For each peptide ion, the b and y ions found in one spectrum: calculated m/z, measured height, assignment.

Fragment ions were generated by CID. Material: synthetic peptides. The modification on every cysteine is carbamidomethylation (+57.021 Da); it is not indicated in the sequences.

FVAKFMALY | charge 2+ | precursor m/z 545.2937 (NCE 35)
[182.081, 40] y1; [223.642, 1] b4++; [247.144, 28] b2; [295.165, 17] y2; [297.176, 1] b5++; [318.181, 4] b3; [366.202, 6] y3; [386.707, 1] y6++; [398.215, 4] b7++; [422.225, 1] y7++
[446.276, 6] b4; [454.757, 36] b8++; [471.760, 1] y8++; [497.243, 2] y4; [593.345, 2] b5; [644.311, 3] y5; [724.385, 13] b6; [772.406, 6] y6; [795.422, 35] b7; [843.443, 75] y7
[908.506, 100] b8; [942.512, 1] y8

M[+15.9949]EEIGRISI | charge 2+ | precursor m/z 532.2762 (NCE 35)
[219.134, 37] y2; [273.174, 1] y5++; [277.085, 37] b2; [332.218, 10] y3; [366.671, 12] b6++; [394.237, 3] y7++; [406.128, 54] b3; [423.213, 23] b7++; [458.759, 8] y8++; [466.729, 97] b8++
[488.319, 28] y4; [519.212, 46] b4; [545.341, 100] y5; [658.425, 64] y6; [732.334, 35] b6; [787.467, 55] y7; [845.419, 58] b7; [916.510, 9] y8; [932.451, 9] b8

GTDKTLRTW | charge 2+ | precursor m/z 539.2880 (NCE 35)
[159.076, 2] b2; [205.097, 5] y1; [252.127, 1] b5++; [274.103, 1] b3; [288.169, 1] y4++; [306.145, 11] y2; [338.692, 1] y5++; [386.719, 5] b7++; [402.198, 8] b4; [402.740, 28] y6++
[437.243, 19] b8++; [460.253, 28] y7++; [462.246, 21] y3; [503.246, 11] b5; [510.777, 6] y8++; [575.330, 37] y4; [616.330, 5] b6; [676.378, 100] y5; [772.431, 15] b7; [804.473, 10] y6
[873.479, 4] b8; [919.500, 6] y7; [1020.547, 1] y8

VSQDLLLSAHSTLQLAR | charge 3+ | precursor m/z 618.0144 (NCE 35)
[175.119, 1] y1; [187.108, 5] b2; [244.153, 3] y4++; [246.156, 1] y2; [300.695, 1] y5++; [315.166, 1] b3; [351.219, 1] y6++; [359.240, 3] y3; [394.735, 2] y7++; [430.193, 7] b4
[463.264, 6] y8++; [487.299, 9] y4; [498.783, 8] y9++; [532.790, 4] b10++; [542.299, 53] y10++; [543.277, 15] b5; [576.306, 4] b11++; [598.841, 56] y11++; [600.383, 50] y5; [626.830, 2] b12++
[655.383, 61] y12++; [656.361, 17] b6; [683.372, 4] b13++; [701.430, 2] y6; [747.402, 4] b14++; [769.438, 100] y14++; [769.445, 100] b7; [788.462, 6] y7; [803.944, 2] b15++; [839.462, 2] b16++
[856.477, 2] b8; [925.521, 2] y8; [927.515, 1] b9; [1064.573, 1] b10; [1083.591, 1] y10; [1151.605, 1] b11; [1196.675, 1] y11; [1252.653, 1] b12; [1365.737, 1] b13; [1493.796, 1] b14

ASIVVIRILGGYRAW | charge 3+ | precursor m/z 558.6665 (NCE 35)
[159.076, 1] b2; [205.097, 16] y1; [272.160, 6] b3; [276.134, 3] y2; [298.153, 2] y4++; [326.664, 3] y5++; [355.174, 8] y6++; [370.245, 14] b7++; [371.229, 12] b4; [411.716, 13] y7++
[426.787, 31] b8++; [432.235, 4] y3; [468.259, 17] y8++; [470.297, 12] b5; [483.329, 66] b9++; [511.840, 24] b10++; [540.350, 81] b11++; [546.309, 16] y9++; [583.381, 3] b6; [595.299, 11] y4
[602.851, 27] y10++; [652.320, 94] y5; [652.385, 94] y11++; [699.933, 8] b13++; [701.919, 73] y12++; [709.342, 100] y6; [735.451, 33] b14++; [739.482, 8] b7; [758.462, 10] y13++; [822.426, 8] y7
[852.567, 33] b8; [935.510, 3] y8; [965.651, 2] b9; [1022.672, 1] b10; [1079.693, 1] b11; [1204.695, 1] y10

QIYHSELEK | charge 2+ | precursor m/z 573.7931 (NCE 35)
[242.150, 35] b2; [276.155, 28] y2; [303.161, 3] y5++; [315.156, 35] b5++; [389.239, 58] y3; [405.213, 18] b3; [436.219, 17] b7++; [453.222, 33] y7++; [518.282, 29] y4; [542.272, 84] b4
[605.314, 82] y5; [629.304, 35] b5; [742.373, 46] y6; [758.347, 24] b6; [871.431, 19] b7; [905.436, 100] y7; [1000.473, 63] b8; [1018.520, 19] y8

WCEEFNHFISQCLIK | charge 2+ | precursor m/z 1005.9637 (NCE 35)
[347.117, 6] b2; [373.281, 7] y3; [431.247, 4] y7++; [476.160, 6] b3; [502.190, 13] b7++; [504.781, 7] y8++; [533.312, 12] y4; [573.310, 6] y9++; [605.202, 6] b4; [630.332, 11] y10++
[632.266, 3] b9++; [661.370, 25] y5; [675.782, 13] b10++; [703.866, 4] y11++; [739.812, 10] b11++; [748.402, 100] y6; [752.271, 11] b5; [768.387, 16] y12++; [819.827, 18] b12++; [861.486, 57] y7
[866.314, 9] b6; [876.369, 19] b13++; [932.911, 15] b14++; [1008.555, 5] y8; [1145.614, 48] y9; [1150.441, 35] b8; [1259.656, 40] y10; [1263.525, 78] b9; [1350.557, 6] b10; [1406.725, 35] y11
[1478.616, 16] b11; [1535.767, 14] y12; [1638.646, 7] b12; [1664.810, 10] y13; [1751.730, 11] b13; [1824.841, 2] y14; [1864.815, 13] b14

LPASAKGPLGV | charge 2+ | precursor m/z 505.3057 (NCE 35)
[175.108, 2] y2; [211.144, 7] b2; [282.181, 3] b3; [285.684, 1] y6++; [288.192, 1] y3; [313.187, 1] b7++; [321.203, 1] y7++; [361.713, 2] b8++; [364.719, 1] y8++; [369.213, 2] b4
[385.245, 1] y4; [400.237, 1] y9++; [418.255, 8] b9++; [440.250, 15] b5; [442.266, 5] y5; [446.766, 3] b10++; [448.764, 100] y10++; [568.345, 3] b6; [570.361, 6] y6; [625.367, 2] b7
[641.398, 8] y7; [722.420, 2] b8; [728.430, 18] y8; [799.467, 28] y9; [835.504, 7] b9; [892.525, 2] b10; [896.520, 4] y10

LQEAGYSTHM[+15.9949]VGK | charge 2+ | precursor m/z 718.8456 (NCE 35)
[204.134, 2] y2; [242.150, 25] b2; [303.203, 11] y3; [371.193, 21] b3; [388.192, 1] y7++; [442.230, 14] b4; [450.238, 16] y4; [469.724, 1] y8++; [494.230, 1] b9++; [498.234, 3] y9++
[499.251, 6] b5; [533.753, 8] y10++; [567.748, 2] b10++; [587.297, 21] y5; [598.274, 59] y11++; [617.282, 6] b11++; [645.793, 7] b12++; [662.304, 32] y12++; [662.314, 32] b6; [688.345, 32] y6
[749.346, 3] b7; [775.377, 83] y7; [850.394, 4] b8; [938.440, 36] y8; [987.453, 18] b9; [995.461, 100] y9; [1066.499, 78] y10; [1134.488, 20] b10; [1195.541, 93] y11; [1233.557, 41] b11
[1290.578, 8] b12

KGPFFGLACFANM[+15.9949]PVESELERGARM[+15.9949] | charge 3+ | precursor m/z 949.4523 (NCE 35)
[283.176, 1] b3; [289.160, 1] b5++; [303.661, 13] y5++; [317.671, 1] b6++; [322.154, 2] y2; [368.182, 1] y6++; [374.213, 2] b7++; [393.191, 6] y3; [424.724, 8] y7++; [430.245, 10] b4
[450.213, 10] y4; [489.245, 3] y8++; [532.761, 30] y9++; [563.281, 5] b10++; [577.313, 26] b5; [597.283, 4] y10++; [606.314, 8] y5; [634.335, 12] b6; [646.817, 4] y11++; [695.343, 29] y12++
[729.339, 10] b13++; [735.357, 3] y6; [747.419, 30] b7; [768.861, 9] y13++; [818.456, 40] b8; [825.882, 15] y14++; [848.441, 8] y7; [861.401, 34] y15++; [891.921, 10] b16++; [934.935, 25] y16++
[935.437, 25] b17++; [977.483, 3] y8; [978.487, 12] b9; [1014.950, 55] y17++; [1050.469, 75] y18++; [1056.500, 1] b19++; [1064.515, 5] y9; [1107.011, 26] y19++; [1121.021, 4] b20++; [1125.555, 12] b10
[1135.522, 100] y20++; [1193.558, 2] y10; [1196.592, 9] b11; [1199.072, 7] b21++; [1209.056, 59] y21++; [1227.583, 2] b22++; [1282.590, 18] y22++; [1292.626, 4] y11; [1310.635, 18] b12; [1331.117, 29] y23++
[1359.627, 40] y24++; [1389.679, 3] y12; [1457.670, 6] b13; [1536.714, 1] y13; [1554.723, 1] b14; [1653.792, 2] b15; [1721.795, 1] y15; [1782.834, 6] b16; [1868.863, 1] y16; [1869.866, 1] b17
[1998.909, 2] b18

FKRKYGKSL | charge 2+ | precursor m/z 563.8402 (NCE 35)
[276.171, 2] b2; [347.229, 1] y3; [404.250, 3] y4; [432.272, 5] b3; [454.777, 100] b7++; [498.293, 28] b8++; [695.409, 5] y6; [723.430, 3] b5; [780.452, 6] b6; [851.510, 2] y7
[908.547, 6] b7